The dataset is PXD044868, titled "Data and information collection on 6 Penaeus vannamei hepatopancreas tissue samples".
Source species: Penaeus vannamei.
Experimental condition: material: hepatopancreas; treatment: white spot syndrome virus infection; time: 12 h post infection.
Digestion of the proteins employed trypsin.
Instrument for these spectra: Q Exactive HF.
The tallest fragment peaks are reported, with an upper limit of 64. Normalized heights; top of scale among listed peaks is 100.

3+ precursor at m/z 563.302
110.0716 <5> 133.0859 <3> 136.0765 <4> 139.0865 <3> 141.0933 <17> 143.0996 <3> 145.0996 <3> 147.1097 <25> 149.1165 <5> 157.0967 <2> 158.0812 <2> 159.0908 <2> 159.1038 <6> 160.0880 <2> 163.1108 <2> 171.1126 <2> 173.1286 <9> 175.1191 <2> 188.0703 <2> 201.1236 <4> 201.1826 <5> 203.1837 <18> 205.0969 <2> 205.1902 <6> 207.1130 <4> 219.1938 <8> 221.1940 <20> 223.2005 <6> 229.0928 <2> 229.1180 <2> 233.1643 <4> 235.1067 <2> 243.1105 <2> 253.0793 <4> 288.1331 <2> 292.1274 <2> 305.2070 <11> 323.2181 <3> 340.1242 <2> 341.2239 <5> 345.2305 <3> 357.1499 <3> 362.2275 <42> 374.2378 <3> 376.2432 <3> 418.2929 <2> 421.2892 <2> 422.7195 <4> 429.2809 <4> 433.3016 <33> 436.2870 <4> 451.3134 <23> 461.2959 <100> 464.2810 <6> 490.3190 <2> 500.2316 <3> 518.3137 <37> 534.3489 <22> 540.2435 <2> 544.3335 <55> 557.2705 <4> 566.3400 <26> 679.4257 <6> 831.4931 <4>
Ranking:
  SLNNQFASFIDK(itraq8): 55%
  anything else: 45%
Observed mass: 1686.884 Da
Labelled peaks:
173.1286 → a2
201.1236 → b2
451.3134 → y1
540.2435 → b5-NH3
557.2705 → b5
566.3400 → y2
679.4257 → y3